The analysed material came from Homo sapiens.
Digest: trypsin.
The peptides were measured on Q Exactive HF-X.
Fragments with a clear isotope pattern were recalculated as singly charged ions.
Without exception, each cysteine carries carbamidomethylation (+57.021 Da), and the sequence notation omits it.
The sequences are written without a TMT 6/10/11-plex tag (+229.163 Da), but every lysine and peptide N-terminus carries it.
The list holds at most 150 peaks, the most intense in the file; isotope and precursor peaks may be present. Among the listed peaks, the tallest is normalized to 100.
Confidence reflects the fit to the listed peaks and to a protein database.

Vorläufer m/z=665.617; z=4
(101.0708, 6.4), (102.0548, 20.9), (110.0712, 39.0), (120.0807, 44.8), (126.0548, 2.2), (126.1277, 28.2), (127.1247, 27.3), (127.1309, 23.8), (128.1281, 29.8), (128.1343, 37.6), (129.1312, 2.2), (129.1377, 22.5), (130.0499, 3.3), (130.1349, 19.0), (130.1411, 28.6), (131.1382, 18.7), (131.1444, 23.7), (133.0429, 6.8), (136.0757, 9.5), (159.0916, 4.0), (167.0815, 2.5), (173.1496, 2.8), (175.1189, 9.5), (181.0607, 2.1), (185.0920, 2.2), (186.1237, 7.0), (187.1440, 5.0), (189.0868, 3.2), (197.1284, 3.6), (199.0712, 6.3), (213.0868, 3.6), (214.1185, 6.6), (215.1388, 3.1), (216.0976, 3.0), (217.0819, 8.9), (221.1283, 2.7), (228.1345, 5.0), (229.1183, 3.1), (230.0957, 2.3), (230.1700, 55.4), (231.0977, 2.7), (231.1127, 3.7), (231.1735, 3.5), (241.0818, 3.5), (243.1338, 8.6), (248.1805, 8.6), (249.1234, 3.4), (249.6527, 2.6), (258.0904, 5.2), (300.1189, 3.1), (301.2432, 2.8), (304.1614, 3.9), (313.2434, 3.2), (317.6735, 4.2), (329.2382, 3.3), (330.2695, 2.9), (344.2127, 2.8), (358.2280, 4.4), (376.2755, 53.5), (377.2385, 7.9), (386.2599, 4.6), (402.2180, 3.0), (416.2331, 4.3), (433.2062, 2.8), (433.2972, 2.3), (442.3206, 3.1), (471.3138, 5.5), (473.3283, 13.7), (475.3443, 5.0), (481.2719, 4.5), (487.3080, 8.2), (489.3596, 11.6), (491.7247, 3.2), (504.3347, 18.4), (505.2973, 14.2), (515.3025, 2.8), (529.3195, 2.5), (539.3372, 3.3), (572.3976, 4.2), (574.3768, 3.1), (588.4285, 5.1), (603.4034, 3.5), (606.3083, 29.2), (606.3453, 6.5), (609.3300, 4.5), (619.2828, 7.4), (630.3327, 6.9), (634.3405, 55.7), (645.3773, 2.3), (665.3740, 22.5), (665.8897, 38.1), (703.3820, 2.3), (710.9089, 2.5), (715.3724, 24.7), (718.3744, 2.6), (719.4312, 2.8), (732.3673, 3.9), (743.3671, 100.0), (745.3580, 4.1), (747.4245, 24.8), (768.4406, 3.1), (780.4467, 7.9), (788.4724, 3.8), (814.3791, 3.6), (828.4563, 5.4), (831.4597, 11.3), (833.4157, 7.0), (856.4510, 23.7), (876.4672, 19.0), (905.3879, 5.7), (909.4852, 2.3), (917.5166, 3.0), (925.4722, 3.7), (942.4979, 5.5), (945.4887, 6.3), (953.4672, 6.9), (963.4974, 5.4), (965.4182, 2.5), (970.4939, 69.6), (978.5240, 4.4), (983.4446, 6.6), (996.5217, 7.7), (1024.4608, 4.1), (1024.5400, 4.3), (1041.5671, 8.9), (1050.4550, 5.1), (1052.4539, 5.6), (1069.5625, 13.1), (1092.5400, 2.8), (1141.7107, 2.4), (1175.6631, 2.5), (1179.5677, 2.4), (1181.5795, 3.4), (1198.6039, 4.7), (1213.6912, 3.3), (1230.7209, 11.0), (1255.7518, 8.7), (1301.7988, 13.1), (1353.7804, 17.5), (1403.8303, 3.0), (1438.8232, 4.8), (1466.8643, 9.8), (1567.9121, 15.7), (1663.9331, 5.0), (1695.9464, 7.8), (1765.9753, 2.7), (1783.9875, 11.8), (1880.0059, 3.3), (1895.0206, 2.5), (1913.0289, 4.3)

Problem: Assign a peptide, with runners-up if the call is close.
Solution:
- FQELESETLKSEEFQK [99%]

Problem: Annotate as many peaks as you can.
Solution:
m/z 101.0708: immonium Q
m/z 102.0548: immonium E
m/z 120.0807: immonium F
m/z 126.1277: reporter ion
m/z 127.1247: reporter ion
m/z 127.1309: reporter ion
m/z 128.1281: reporter ion
m/z 128.1343: reporter ion
m/z 129.1312: reporter ion
m/z 129.1377: reporter ion
m/z 130.1349: reporter ion
m/z 130.1411: reporter ion
m/z 131.1382: reporter ion
m/z 131.1444: reporter ion
m/z 230.1700: tag ion
m/z 231.1735: tag ion 13C
m/z 376.2755: y1+
m/z 377.2385: b1+
m/z 487.3080: y2-NH3+
m/z 504.3347: y2+
m/z 505.2973: b2+
m/z 572.3976: internal TLK
m/z 606.3453: a3+
m/z 634.3405: b3+
m/z 703.3820: internal KSEE
m/z 719.4312: a4+
m/z 747.4245: b4+
m/z 780.4467: y4+
m/z 876.4672: b5+
m/z 909.4852: y5+
m/z 945.4887: b6-H2O+
m/z 963.4974: b6+
m/z 996.5217: y6+
m/z 1069.5625: b14-H2O++
m/z 1092.5400: b7+
m/z 1353.7804: y7+
m/z 1466.8643: y8+
m/z 1567.9121: y9+
m/z 1663.9331: b10+
m/z 1765.9753: y11-H2O+
m/z 1783.9875: y11+
m/z 1880.0059: b12+
m/z 1895.0206: y12-H2O+
m/z 1913.0289: y12+

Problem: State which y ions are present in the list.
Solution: y1, y2, y4, y5, y6, y7, y8, y9, y11 and y12.

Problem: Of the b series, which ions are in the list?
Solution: b1, b2, b3, b4, b5, b6, b7, b10 and b12.